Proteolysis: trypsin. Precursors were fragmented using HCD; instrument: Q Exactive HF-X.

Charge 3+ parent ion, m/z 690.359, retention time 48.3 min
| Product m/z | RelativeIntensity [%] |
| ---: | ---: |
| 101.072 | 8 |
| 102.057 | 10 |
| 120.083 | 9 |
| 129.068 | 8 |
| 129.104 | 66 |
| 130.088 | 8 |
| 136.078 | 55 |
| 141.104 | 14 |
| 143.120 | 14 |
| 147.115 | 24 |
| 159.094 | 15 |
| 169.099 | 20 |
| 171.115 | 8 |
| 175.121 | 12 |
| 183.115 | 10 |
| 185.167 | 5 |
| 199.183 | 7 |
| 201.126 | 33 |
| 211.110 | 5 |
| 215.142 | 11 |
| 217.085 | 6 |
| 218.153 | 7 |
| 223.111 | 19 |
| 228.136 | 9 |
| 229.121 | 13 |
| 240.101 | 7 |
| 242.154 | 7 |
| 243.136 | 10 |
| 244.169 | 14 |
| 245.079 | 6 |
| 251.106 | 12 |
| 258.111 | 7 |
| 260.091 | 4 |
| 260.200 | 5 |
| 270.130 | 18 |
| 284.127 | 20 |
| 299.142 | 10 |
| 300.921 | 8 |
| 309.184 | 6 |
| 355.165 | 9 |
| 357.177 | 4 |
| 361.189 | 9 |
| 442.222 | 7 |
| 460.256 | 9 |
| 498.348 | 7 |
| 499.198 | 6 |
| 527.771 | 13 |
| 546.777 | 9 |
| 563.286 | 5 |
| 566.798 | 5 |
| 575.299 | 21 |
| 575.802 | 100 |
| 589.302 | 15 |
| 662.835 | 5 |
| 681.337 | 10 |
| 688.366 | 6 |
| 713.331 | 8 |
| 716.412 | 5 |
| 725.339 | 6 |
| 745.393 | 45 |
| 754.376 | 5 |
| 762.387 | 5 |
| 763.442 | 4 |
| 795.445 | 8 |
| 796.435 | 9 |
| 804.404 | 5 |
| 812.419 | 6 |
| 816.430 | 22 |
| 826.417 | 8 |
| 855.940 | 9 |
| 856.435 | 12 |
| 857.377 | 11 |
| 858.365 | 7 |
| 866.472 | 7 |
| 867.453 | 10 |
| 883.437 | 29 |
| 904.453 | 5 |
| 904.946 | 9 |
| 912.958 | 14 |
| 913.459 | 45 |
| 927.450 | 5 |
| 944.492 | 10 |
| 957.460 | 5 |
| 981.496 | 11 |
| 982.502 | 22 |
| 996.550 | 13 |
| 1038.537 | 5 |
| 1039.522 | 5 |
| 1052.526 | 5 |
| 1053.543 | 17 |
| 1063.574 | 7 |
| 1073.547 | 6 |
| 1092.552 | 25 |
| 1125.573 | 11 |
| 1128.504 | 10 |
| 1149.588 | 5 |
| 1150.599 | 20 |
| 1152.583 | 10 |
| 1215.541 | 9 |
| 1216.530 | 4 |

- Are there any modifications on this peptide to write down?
  No.

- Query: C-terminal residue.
  Arginine, i.e. R.

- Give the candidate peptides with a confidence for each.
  {"RPNTDELGLEQAGVEVGER": 0.99}

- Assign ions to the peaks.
  175.12 = y1, 361.19 = y3, 460.26 = y4, 589.30 = y5, 688.37 = y6, 745.39 = y7, 816.43 = y8, 944.49 = y9, 713.33 = b6, 826.42 = b7, 883.44 = b8, 442.22 = b8++, 1125.57 = b10, 563.29 = b10++, 662.84 = b12++, 101.07 = imm(Q), 102.06 = imm(E)

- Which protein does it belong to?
  Dihydrolipoyl dehydrogenase (lpdA, A0A7Z8G4T7, Carnobacterium divergens), residues 276 to 294; the same sequence is also encoded elsewhere (other genes: 1).

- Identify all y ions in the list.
  y1, y3, y4, y5, y6, y7, y8 and y9.

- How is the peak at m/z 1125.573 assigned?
  The peak at m/z 1125.573 belongs to b10, i.e. the first 10 residues (RPNTDELGLE), charge 1+.